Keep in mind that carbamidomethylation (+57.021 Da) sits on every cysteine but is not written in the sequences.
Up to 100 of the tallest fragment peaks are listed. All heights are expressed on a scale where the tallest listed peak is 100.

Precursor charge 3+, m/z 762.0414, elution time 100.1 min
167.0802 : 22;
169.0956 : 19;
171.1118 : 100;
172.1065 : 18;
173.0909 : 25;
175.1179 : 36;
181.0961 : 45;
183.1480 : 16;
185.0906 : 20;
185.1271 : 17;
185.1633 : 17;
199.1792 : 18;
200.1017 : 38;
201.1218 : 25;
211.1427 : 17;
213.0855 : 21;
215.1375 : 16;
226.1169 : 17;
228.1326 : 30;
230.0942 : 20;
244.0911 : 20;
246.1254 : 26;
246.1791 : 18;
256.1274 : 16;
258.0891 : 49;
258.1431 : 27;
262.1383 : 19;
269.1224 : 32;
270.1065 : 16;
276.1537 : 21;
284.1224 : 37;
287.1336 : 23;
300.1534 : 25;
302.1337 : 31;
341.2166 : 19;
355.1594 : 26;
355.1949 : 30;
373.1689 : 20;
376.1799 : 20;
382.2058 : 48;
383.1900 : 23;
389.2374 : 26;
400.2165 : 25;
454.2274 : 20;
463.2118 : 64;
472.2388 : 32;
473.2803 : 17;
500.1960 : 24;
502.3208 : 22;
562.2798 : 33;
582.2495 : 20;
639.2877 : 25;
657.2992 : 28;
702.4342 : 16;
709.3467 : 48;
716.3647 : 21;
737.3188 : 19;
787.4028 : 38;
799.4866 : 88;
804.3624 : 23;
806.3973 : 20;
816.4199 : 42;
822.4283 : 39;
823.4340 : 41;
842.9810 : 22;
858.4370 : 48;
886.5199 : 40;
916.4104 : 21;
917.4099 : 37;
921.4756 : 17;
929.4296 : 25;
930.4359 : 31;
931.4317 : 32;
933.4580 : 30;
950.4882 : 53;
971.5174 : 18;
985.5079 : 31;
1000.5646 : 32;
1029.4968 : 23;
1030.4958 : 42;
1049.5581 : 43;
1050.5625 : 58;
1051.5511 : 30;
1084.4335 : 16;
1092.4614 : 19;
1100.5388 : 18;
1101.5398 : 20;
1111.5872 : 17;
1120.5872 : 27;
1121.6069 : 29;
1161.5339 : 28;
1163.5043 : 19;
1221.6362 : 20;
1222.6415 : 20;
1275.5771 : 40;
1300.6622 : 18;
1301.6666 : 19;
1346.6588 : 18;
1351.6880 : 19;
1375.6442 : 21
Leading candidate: QASLPCPTEGDQNSPSLLLEK
Estimated confidence: secure
Close rivals: none in contention
Monoisotopic mass: 2283.1053 Da
Precursor mass error: -1.3 ppm
Source protein: SKI3 subunit of superkiller complex (SKIC3, A0A671Y6Z5)
Residues: 787-807
Organism: Sparus aurata
Precursor neutral mass: 2283.102 Da
Residues the ladder does not order: Q1-A2, P5-C6, P7-E9, G10-Q12, S16-L17, E20-K21
Peaks accounted for: a2 at 172.1065; b2 at 200.1017; y2-H2O at 258.1431; b3-H2O at 269.1224; b3-NH3 at 270.1065; y2 at 276.1537; b3 at 287.1336; b4-H2O at 382.2058; b4-NH3 at 383.1900; y3 at 389.2374; b4 at 400.2165; internal-PTEGD at 500.1960; y4 at 502.3208; b6-H2O at 639.2877; b6 at 657.2992; y6 at 702.4342; b7-NH3 at 737.3188; y7 at 799.4866; y8 at 886.5199; y9 at 1000.5646; y10-NH3 at 1111.5872; y12 at 1300.6622; y12 M+1 at 1301.6666

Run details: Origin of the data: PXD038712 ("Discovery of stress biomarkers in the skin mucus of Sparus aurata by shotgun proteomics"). Taxon: Sparus aurata. Conditions of this sample: material: skin mucus; treatment: repeated net-handling. The protease used was trypsin. Instrument | Q Exactive.